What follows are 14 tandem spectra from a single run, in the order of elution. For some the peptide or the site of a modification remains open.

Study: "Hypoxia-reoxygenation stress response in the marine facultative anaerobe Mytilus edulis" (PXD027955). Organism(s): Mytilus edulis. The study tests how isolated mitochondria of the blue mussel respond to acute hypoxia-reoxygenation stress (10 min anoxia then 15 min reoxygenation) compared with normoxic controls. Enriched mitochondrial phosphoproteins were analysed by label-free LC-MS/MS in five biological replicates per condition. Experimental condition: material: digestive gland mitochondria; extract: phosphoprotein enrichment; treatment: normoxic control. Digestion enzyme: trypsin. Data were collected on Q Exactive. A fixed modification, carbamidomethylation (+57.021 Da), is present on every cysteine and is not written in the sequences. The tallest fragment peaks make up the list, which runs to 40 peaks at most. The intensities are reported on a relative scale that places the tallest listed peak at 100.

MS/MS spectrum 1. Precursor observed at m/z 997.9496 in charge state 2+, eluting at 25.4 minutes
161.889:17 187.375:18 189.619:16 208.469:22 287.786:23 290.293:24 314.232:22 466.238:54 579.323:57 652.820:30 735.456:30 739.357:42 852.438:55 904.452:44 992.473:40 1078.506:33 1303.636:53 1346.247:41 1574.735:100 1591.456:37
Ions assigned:
739.357: y15^2
904.452: y9
1078.506: y11
1303.636: y13
1574.735: y16
Likeliest peptide: TCSAPSSPQSSPSSTASAQR selected as M+1 (strong)
Formula: C77H128N26O34S
Calculated monoisotopic mass: 1992.8807 Da
Intensity explained: 36%
Observed mass: 1993.885 Da (M+1 peak)

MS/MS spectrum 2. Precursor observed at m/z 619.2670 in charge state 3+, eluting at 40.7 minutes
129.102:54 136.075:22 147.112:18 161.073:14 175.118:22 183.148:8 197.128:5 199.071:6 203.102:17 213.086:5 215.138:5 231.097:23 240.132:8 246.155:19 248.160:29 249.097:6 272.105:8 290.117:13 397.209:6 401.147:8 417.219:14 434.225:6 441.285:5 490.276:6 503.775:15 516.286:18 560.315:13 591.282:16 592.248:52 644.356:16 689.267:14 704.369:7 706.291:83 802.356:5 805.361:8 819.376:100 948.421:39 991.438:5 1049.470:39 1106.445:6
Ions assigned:
175.118: y1
199.071: b2-H2O
417.219: y3
516.286: y4
805.361: y6
1106.445: y9
Likeliest peptide: ESFEQKDADCEVQNR selected as M+1 (strong); or ESFEQ[Deamidated]KDADCEVQNR (very weak)
Formula: C74H115N23O31S
Calculated monoisotopic mass: 1853.7850 Da
Intensity explained: 10%
Observed mass: 1854.779 Da (M+1 peak)

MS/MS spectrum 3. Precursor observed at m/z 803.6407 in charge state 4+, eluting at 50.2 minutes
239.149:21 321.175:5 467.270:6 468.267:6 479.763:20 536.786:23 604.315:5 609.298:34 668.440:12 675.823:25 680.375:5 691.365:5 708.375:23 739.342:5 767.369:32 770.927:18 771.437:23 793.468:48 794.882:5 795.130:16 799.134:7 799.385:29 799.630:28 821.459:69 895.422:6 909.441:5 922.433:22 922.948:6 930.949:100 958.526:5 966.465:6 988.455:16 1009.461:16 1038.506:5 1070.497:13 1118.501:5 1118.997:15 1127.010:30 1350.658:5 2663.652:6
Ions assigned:
239.149: b2-NH3
467.270: b4
479.763: b9^2
536.786: b10^2
604.315: b6-NH3
609.298: y5
675.823: b12^2
708.375: b7
767.369: y7
793.468: a8
799.134: p-NH3^4
799.385: p-NH3^4 isotope
799.630: p-NH3^4 2nd isotope
821.459: b8
895.422: y8
909.441: b16^2
922.433: y16-NH3^2
930.949: y16^2
958.526: b9
988.455: y17^2
1009.461: y9
1118.501: y19-NH3^2
1118.997: y19-NH3^2 isotope
1127.010: y19^2
1350.658: b12
Likeliest peptide: VRPNPGSIHNYDPVRDQQQNQGTPYSSR selected as M+1 (strong)
Formula: C135H208N46O46
Calculated monoisotopic mass: 3209.5351 Da
Intensity explained: 81%
Observed mass: 3210.534 Da (M+1 peak)

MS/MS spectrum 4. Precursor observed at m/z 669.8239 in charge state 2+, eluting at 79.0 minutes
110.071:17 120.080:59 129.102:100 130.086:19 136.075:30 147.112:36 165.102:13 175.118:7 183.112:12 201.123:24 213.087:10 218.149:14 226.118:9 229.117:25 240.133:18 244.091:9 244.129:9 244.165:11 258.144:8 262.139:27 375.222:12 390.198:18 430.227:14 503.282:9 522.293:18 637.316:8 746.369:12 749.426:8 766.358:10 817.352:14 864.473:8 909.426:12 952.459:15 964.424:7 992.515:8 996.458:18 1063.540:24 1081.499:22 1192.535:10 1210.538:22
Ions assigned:
120.080: imm F
129.102: y1-H2O
130.086: y1-NH3
147.112: y1
240.133: b2-H2O
258.144: b2
375.222: y3
522.293: y4
637.316: y5
766.358: y6
817.352: b7
952.459: y8
964.424: b8
1081.499: y9
1192.535: b10
1210.538: y10
Likeliest peptide: KEESVEDFVEK (moderate)
Observed mass: 1337.633 Da

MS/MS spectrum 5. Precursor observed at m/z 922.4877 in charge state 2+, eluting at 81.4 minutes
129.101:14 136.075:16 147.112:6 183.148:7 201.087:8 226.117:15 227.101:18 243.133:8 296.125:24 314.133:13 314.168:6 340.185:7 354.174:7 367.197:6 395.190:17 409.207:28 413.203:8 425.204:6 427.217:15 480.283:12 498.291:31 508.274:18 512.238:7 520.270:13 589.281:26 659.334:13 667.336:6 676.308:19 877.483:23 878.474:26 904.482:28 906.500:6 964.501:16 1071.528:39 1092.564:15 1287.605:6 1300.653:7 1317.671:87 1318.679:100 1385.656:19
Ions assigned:
129.101: y1-H2O
147.112: y1
183.148: a2
296.125: PES-H2O internal
314.133: PES internal
340.185: b3
354.174: PQQ internal
409.207: b4-H2O
413.203: PESV internal
427.217: b4
508.274: b5-H2O
520.270: y5
659.334: y12^2
667.336: y6
877.483: y8
964.501: y9
1092.564: y10
1300.653: y12-NH3
1317.671: y12
1318.679: y12 isotope
Likeliest peptide: LPESVPQQSPLFSASQK selected as M+1 (very strong)
Formula: C82H131N21O27
Calculated monoisotopic mass: 1841.9523 Da
Intensity explained: 57%
Observed mass: 1842.961 Da (M+1 peak)

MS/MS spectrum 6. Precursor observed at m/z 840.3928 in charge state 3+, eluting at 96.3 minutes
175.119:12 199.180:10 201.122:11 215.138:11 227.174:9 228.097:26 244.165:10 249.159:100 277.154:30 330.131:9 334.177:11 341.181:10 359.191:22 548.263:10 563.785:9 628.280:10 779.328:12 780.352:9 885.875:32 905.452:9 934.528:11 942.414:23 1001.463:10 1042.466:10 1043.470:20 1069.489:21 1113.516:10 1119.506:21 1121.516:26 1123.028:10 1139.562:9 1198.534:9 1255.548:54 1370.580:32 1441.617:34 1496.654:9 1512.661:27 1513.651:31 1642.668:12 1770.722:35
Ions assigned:
199.180: LI-CO internal
215.138: TL internal
227.174: LI internal
249.159: a2
277.154: b2
330.131: EEA internal
334.177: b3
359.191: IGST internal
548.263: y5
628.280: y11^2
885.875: y16^2
942.414: y17^2
1069.489: y9
1121.516: y21^2
1198.534: y10
1255.548: y11
1370.580: y12
1441.617: y13
1512.661: y14
1770.722: y16
Likeliest peptide: YIGSTLIEEAADGESYRDGQSEK selected as M+1 (very strong)
Formula: C106H164N28O43
Calculated monoisotopic mass: 2517.1507 Da
Intensity explained: 66%
Observed mass: 2518.157 Da (M+1 peak)

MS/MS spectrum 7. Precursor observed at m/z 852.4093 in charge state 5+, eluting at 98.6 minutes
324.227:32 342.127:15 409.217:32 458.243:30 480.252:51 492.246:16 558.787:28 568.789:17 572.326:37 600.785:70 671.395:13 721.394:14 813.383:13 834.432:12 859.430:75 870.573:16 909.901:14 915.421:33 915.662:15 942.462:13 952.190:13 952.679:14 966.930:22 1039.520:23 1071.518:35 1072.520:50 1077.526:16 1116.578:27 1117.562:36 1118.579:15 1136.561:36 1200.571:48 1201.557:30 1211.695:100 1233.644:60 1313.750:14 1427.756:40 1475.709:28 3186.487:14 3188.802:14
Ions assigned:
324.227: PII internal
342.127: PDE internal
568.789: y10-CH4SO^2
600.785: y10^2
859.430: y7
909.901: y15^2
942.462: y8-CH4SO
1039.520: y9-CH4SO
1071.518: y18^2
1200.571: y10
1475.709: b13
Likeliest peptide: GAPIIFPDEYDEKPNDANKPLIMDDEKPPM[Oxidation]PPPEYTR selected as M+2 (very weak); or GAPIIFPDEYDEKPNDAN[Deamidated]KPLIMDDEKPPM[Oxidation]PPPEYTR selected as M+1 (very weak); or GAPIIFPDEYDEKPN[Deamidated]DANKPLIMDDEKPPM[Oxidation]PPPEYTR selected as M+1 (very weak)
Observed mass: 4257.010 Da (M+2 peak)

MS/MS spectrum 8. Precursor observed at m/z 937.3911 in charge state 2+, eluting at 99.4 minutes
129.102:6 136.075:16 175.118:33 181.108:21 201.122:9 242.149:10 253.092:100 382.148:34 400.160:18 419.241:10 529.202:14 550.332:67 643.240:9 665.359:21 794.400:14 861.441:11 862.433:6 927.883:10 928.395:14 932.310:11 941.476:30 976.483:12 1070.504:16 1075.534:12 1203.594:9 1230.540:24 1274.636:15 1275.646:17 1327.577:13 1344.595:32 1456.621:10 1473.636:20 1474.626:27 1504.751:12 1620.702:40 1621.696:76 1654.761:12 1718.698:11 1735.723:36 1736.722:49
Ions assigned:
136.075: imm Y
175.118: y1
253.092: b2
382.148: b3-H2O
400.160: b3
529.202: b4
550.332: y4
643.240: b5
665.359: y5
794.400: y6
927.883: p-H2O^2
932.310: b7
941.476: y7
1070.504: y8
1230.540: y9
1344.595: y10
1473.636: y11
1620.702: y12
1621.696: y12 isotope
1718.698: y13-NH3
1735.723: y13
1736.722: y13 isotope
Likeliest peptide: HDFENCEFEDYVLR selected as M+1 (strong)
Formula: C82H113N21O28S
Calculated monoisotopic mass: 1871.7785 Da
Intensity explained: 75%
Observed mass: 1872.768 Da (M+1 peak)

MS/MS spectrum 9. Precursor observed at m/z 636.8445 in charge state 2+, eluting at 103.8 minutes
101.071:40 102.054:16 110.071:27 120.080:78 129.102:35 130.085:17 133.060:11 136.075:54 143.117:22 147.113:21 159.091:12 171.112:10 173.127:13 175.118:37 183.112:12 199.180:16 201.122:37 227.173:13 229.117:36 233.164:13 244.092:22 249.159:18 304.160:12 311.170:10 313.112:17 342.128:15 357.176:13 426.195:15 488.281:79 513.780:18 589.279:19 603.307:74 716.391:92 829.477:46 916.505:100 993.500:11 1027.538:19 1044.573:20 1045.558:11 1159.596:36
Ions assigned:
101.071: imm Q
102.054: imm E
175.118: y1
199.180: LI-CO internal
201.122: a2
227.173: LI internal
229.117: b2
244.092: N[Deamidated]Q internal
304.160: y2
357.176: b3
426.195: b4-H2O
488.281: y4
513.780: y9-H2O^2
603.307: y5
716.391: y6
829.477: y7
916.505: y8
1027.538: y9-NH3
1044.573: y9
1159.596: y10
Likeliest peptide: IN[Deamidated]QSLIDAIER (very strong)
Formula: C54H93N15O20
Calculated monoisotopic mass: 1271.6721 Da
Intensity explained: 63%
Observed mass: 1271.674 Da

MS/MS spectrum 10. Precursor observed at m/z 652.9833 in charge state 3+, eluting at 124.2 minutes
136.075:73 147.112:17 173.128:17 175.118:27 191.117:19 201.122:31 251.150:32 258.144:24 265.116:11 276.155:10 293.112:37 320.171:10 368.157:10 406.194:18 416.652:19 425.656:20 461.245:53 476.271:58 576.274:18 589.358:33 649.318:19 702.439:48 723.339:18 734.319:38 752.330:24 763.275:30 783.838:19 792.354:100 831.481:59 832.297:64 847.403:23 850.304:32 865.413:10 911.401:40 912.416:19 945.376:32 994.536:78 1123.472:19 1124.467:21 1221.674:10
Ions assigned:
136.075: imm Y
147.112: y1
173.128: SL-CO internal
201.122: SL internal
251.150: b2
258.144: y2-H2O
265.116: YE-CO internal
276.155: y2
293.112: YE internal
320.171: b3-H3PO4
406.194: LYE internal
416.652: b8-H2O^2
425.656: b8^2
476.271: y4
589.358: y5
702.439: y6
752.330: b8-H3PO4
763.275: b7
831.481: y7
832.297: b8-H2O
850.304: b8
865.413: b9-H3PO4
945.376: b9-H2O
994.536: y8
Likeliest peptide: HLS[Phospho]SSGNSLYELLSLEK (weak); or HLSSS[Phospho]GNSLYELLSLEK (very weak); or HLSS[Phospho]SGNSLYELLSLEK (very weak)
Observed mass: 1955.928 Da

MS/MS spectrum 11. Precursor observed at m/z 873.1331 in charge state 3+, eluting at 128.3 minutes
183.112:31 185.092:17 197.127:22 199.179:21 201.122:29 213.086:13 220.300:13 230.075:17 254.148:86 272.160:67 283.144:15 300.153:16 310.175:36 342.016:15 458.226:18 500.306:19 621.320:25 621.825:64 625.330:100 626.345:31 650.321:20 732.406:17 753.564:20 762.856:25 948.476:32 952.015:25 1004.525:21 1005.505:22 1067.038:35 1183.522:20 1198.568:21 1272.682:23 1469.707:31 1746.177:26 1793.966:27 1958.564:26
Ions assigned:
183.112: b2-H2O
201.122: b2
254.148: b3-H2O
272.160: b3
310.175: y2
952.015: y16^2
1004.525: b18^2
1067.038: y18^2
Likeliest peptide: LSALVDDFARPFHPDNLVLSVYK selected as M+1 (strong)
Formula: C122H186N30O34
Calculated monoisotopic mass: 2615.3748 Da
Intensity explained: 32%
Observed mass: 2616.377 Da (M+1 peak)

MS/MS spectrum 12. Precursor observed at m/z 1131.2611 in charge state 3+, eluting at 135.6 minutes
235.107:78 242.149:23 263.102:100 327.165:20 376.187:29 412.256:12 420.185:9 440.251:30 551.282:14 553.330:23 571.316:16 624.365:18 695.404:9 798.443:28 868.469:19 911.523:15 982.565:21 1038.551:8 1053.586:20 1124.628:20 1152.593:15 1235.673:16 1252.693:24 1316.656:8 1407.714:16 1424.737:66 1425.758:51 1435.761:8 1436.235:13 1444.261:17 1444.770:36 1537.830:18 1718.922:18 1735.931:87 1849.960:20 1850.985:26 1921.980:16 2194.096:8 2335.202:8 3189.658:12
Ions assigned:
235.107: a2
242.149: IQ internal
263.102: b2
327.165: PASA internal
376.187: b3
412.256: ALNL internal
440.251: PASAL internal
553.330: PASALI internal
571.316: y5
798.443: y7
868.469: y17^2
911.523: y8
982.565: y9
1038.551: b10-H2O
1053.586: y10
1124.628: y11
1235.673: y12-NH3
1252.693: y12
1407.714: y14-NH3
1424.737: y14
1435.761: y30-NH3^2
1444.261: y30^2
1444.770: y30^2 isotope
1537.830: y15
1718.922: y17-NH3
1735.931: y17
1849.960: y18
2335.202: y24
Likeliest peptide: DFIQPASALIAASNAANPTIGDQAAALNLSHTVK selected as M+1 (moderate)
Observed mass: 3390.761 Da (M+1 peak)

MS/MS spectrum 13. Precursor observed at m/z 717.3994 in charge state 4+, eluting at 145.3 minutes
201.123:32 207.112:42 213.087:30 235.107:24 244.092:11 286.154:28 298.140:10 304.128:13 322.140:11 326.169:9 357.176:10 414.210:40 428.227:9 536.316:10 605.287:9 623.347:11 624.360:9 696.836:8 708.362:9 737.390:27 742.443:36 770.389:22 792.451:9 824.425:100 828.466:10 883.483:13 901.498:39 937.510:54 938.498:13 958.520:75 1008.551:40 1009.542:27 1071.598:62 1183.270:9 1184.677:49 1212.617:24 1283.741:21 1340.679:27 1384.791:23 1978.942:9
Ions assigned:
286.154: b2
298.140: PEA internal
357.176: LQD internal
414.210: b3
428.227: WQL internal
536.316: y10^2
742.443: y7
770.389: b6
792.451: y15^2
883.483: b7
958.520: y9
1071.598: y10
1184.677: y11
1283.741: y12
1384.791: y13
Likeliest peptide: VWQLQDLSLQAAQTVLLSEGPEALKK selected as M+1 (strong)
Formula: C129H213N33O40
Calculated monoisotopic mass: 2864.5648 Da
Intensity explained: 41%
Observed mass: 2865.568 Da (M+1 peak)

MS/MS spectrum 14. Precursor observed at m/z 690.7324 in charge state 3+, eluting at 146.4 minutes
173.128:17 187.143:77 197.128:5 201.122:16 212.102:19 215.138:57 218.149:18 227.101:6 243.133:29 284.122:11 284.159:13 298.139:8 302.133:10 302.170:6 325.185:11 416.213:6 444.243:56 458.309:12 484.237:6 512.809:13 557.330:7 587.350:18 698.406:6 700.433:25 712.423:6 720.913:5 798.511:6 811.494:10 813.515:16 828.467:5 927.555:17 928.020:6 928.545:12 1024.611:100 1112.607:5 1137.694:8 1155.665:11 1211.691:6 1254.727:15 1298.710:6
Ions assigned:
187.143: a2
197.128: b2-H2O
201.122: y2-NH3
215.138: b2
218.149: y2
227.101: PE internal
243.133: EL internal
284.122: VDS-H2O internal
284.159: b3-H2O
298.139: PEA internal
302.133: VDS internal
302.170: b3
444.243: y4
557.330: y5
720.913: y13^2
798.511: y7
928.020: y17^2
1155.665: y10
1254.727: y11
Likeliest peptide: TLSLVDSVVELDKLIPEAK selected as M+1 (very strong)
Formula: C93H161N21O31
Calculated monoisotopic mass: 2068.1667 Da
Intensity explained: 53%
Observed mass: 2069.175 Da (M+1 peak)